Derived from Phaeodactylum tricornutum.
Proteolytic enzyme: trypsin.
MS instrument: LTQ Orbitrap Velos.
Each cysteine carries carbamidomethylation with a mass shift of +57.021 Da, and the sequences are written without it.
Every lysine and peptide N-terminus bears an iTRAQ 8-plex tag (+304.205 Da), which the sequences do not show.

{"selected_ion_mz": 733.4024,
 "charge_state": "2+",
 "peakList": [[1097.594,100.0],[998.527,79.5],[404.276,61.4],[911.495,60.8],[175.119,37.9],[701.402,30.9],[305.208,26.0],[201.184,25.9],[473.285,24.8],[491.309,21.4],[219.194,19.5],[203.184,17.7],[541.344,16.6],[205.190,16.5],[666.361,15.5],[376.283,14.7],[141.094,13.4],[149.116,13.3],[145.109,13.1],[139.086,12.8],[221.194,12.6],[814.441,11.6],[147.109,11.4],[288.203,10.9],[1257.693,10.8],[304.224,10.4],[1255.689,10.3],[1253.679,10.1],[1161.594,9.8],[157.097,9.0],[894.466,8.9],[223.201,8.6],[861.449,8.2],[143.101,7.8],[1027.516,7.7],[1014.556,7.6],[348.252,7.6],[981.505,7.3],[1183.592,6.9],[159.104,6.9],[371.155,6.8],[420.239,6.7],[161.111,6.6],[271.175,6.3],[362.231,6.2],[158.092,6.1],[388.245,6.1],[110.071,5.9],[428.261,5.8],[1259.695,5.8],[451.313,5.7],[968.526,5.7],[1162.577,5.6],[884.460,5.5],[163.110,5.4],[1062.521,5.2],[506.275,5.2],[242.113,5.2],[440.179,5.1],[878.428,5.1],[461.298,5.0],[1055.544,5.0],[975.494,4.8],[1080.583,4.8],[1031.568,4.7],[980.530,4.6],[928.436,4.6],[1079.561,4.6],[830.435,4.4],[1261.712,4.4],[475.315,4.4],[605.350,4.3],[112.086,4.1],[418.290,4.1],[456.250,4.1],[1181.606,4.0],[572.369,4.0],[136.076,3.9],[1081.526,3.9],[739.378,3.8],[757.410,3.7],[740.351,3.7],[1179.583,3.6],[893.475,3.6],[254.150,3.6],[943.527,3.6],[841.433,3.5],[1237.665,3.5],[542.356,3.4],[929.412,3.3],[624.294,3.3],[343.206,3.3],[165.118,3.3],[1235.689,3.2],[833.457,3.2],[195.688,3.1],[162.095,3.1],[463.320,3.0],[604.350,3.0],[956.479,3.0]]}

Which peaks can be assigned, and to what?
R-17 immonium 112.086
y(1)-17 158.092
y(1) 175.119
y(2)-17 271.175
y(2) 288.203
a(1) 376.283
b(1) 404.276
y(4)-64 428.261
a(2) 463.320
b(2) 491.309
y(5)-64 541.344
y(5) 605.350
precursor-64^2 701.402
y(8)-64 814.441
b(6) 861.449
y(8) 878.428
y(9)-64 911.495
y(9) 975.494
y(10)-64 998.527
b(8) 1031.568
y(10) 1062.521

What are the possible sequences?
  VSPGSELGM[Oxidation]LR	99%

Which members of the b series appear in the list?
b1, b2, b6 and b8.